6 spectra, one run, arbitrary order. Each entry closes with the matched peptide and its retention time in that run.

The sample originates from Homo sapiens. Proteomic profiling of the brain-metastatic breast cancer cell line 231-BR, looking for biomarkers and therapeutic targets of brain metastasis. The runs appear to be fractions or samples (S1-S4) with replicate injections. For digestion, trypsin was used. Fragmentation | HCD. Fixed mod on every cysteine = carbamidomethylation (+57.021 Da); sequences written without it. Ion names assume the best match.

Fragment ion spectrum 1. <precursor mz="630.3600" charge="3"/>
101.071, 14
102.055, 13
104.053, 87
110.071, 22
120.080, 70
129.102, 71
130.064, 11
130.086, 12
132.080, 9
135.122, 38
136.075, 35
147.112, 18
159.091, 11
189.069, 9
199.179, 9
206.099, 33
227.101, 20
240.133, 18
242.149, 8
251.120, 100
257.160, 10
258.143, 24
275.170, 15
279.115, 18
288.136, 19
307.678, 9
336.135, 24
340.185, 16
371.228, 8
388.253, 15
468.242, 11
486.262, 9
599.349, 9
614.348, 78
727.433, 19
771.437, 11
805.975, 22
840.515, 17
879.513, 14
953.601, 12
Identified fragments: 251.12: a2, 104.05: imm. M, 614.35: y5, 129.10: y1-H2O, 120.08: imm. F, 336.14: b3, 258.14: y2-NH3, 805.98: y14++, 227.10: internal PE, 727.43: y6, 288.14: internal GMV, 279.12: b2, 147.11: y1, 840.52: y7, 340.19: internal IPE, 275.17: y2, 388.25: y3, 101.07: imm. Q, 879.51: y15++, 102.06: imm. E, 130.09: y1-NH3, 953.60: y8, 468.24: internal PEIQ, 257.16: y2-H2O, 189.07: internal GM, 307.68: y5++, 242.15: internal IQ, 371.23: y3-NH3
Putative peptide: MFGMVLEKIIIPEIQK
How sure: confident
Lower-ranked matches: n/a
RT (min): 195.7

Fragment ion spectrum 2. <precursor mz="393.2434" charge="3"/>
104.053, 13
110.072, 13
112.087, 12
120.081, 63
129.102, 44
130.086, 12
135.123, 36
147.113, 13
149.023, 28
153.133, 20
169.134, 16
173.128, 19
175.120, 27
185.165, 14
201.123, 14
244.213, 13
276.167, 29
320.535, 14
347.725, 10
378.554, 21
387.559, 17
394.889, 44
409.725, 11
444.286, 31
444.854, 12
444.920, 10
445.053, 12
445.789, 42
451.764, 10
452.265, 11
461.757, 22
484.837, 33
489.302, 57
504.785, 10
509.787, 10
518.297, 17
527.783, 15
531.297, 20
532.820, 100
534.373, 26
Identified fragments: 532.82: y9++, 489.30: y8++, 445.79: y7++, 175.12: y1, 173.13: a2, 201.12: b2, 110.07: imm. H, 112.09: imm. R-NH3, 347.73: y5++
Putative peptide: LSSPVLHRLR
How sure: confident
Lower-ranked matches: n/a
RT (min): 47.2

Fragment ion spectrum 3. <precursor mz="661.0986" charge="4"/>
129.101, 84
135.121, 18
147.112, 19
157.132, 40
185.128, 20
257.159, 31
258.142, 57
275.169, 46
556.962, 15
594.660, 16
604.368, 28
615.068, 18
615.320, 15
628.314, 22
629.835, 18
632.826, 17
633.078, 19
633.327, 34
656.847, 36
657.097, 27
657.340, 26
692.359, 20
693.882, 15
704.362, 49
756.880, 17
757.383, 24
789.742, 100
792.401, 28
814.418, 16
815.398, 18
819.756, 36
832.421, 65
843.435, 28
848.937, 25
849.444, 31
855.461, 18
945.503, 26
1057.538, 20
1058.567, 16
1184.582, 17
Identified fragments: 789.74: b21+++, 129.10: y1-H2O, 832.42: y7, 258.14: y2-NH3, 704.36: y6, 275.17: y2, 157.13: a2, 819.76: y21+++, 656.85: prec-NH3++++, 633.33: y5, 257.16: y2-H2O, 849.44: y15-H2O++, 792.40: b14++, 843.44: y22+++, 657.10: prec-NH3++++ isotope, 945.50: y8, 848.94: b15++, 757.38: b13++ isotope, 628.31: b11++, 692.36: b12++, 185.13: b2, 633.08: y22++++ isotope, 147.11: y1, 615.07: y21++++, 629.84: y11++, 855.46: b7, 815.40: y7-NH3, 756.88: b13++, 632.83: y22++++, 1184.58: b10, 814.42: y7-H2O, 693.88: y12++, 615.32: y5-H2O
Putative peptide: LAKERQEAEEAKEALLQASRDQK
How sure: confident
Lower-ranked matches: n/a
RT (min): 84.1

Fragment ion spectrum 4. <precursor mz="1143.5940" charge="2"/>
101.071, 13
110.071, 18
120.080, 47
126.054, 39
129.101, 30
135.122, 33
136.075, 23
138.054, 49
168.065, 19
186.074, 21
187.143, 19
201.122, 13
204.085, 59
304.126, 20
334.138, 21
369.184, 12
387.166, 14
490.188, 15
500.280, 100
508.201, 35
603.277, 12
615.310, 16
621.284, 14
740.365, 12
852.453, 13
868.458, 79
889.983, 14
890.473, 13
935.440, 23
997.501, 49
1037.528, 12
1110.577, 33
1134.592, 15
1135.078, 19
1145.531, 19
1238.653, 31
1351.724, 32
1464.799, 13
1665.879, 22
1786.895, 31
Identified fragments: 500.28: y5, 868.46: y8, 997.50: y9, 120.08: imm. F, 508.20: b5, 1110.58: y10, 1351.72: y12, 1238.65: y11, 1786.90: b16, 129.10: y1-H2O, 935.44: b9, 1665.88: y15, 334.14: internal FAD, 304.13: b3-H2O, 1135.08: prec-NH3++, 615.31: y6, 490.19: b5-H2O, 889.98: y16++, 621.28: b6, 1464.80: y13, 101.07: imm. Q, 201.12: internal IS, 603.28: b6-H2O, 369.18: internal PRN(deam)
Putative peptide: SSFADISNLLQIEPRN(deam)GPAQK
How sure: confident
Lower-ranked matches: n/a
RT (min): 173.4

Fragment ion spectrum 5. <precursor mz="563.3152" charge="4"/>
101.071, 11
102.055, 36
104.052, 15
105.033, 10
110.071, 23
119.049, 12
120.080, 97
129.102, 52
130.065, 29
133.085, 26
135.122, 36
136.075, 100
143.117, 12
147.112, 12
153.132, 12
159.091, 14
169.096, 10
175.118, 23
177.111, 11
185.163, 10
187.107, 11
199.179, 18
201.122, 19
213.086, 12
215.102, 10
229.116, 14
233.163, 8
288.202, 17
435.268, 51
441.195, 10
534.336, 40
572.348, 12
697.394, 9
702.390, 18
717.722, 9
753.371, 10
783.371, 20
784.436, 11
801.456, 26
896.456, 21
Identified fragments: 136.08: imm. Y, 120.08: imm. F, 435.27: y3, 534.34: y4, 801.46: b7, 175.12: y1, 201.12: internal DL-CO, 702.39: b6, 288.20: y2, 229.12: internal DL, 213.09: internal PD, 784.44: y6, 187.11: a2, 215.10: b2, 441.20: internal PDLD, 697.39: y5, 717.72: y18+++
Putative peptide: VDLFRAVPKPDLDSYVFLR
How sure: confident
Lower-ranked matches: n/a
RT (min): 185.8

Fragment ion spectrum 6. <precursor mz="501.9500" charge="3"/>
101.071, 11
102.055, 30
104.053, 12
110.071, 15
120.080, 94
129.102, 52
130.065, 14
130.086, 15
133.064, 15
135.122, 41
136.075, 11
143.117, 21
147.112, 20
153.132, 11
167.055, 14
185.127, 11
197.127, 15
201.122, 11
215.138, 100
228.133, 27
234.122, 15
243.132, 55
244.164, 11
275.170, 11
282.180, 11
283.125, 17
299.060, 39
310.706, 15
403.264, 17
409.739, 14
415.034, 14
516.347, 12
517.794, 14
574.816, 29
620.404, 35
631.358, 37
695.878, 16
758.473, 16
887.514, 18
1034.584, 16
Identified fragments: 215.14: a2, 120.08: imm. F, 243.13: b2, 129.10: y1-H2O, 631.36: y10++, 102.06: imm. E, 574.82: y9++, 228.13: internal IN, 147.11: y1, 887.51: y7, 403.26: y3, 758.47: y6, 695.88: y11++, 1034.58: y8, 130.09: y1-NH3, 517.79: y8++, 516.35: y4, 101.07: imm. Q, 275.17: y2
Putative peptide: LEINFEELLKQK
How sure: confident
Lower-ranked matches: n/a
RT (min): 157.3